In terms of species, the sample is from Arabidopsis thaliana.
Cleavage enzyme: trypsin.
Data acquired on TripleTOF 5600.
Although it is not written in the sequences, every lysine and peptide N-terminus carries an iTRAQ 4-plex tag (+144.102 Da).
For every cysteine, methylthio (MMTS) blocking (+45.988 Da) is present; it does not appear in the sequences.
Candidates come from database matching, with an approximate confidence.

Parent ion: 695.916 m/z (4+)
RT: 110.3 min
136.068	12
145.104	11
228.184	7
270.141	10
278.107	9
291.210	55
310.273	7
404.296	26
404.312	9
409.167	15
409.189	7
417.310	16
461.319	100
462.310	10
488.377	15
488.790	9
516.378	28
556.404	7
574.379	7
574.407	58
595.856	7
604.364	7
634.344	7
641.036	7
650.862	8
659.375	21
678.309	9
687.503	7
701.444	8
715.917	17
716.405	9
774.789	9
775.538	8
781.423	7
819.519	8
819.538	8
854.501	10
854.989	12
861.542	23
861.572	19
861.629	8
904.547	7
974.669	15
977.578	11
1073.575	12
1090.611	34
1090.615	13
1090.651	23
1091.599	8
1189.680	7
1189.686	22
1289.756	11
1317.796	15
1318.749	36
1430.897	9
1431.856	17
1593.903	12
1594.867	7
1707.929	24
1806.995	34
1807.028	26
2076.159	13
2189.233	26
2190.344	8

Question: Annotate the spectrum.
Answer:
291.210  y(1) +K
404.296  y(2) +L
461.319  y(3) +G
574.407  y(4) +L
861.542  y(7) +SSI
417.310  b(1) +K
516.378  b(2) +V
488.790  b(6)++
1090.615  b(7) +N
1189.680  b(8) +V
659.375  b(9)++ +Q
715.917  b(10)++ +I
1593.903  b(11) +Y
1707.929  b(12) +N
1806.995  b(13) +V
1073.575  b(7)-NH3
650.862  b(9)-NH3++
2076.159  b(16)-H2O
2189.233  b(17)-H2O
488.377  a(2)

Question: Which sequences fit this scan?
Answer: KVPSFENVQIYNVISSILGLK (0.99)

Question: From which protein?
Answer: Alkaline-phosphatase-like family protein (At4g29680, Q9SU83), residues 457 to 477; it is shared, with other genes numbering 2.

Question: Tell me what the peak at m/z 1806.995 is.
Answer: That peak, m/z 1806.995, is b(13): the first 13 residues (KVPSFENVQIYNV), charge 1+.

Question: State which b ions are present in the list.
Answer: b1, b2, b6, b7, b8, b9, b10, b11, b12 and b13.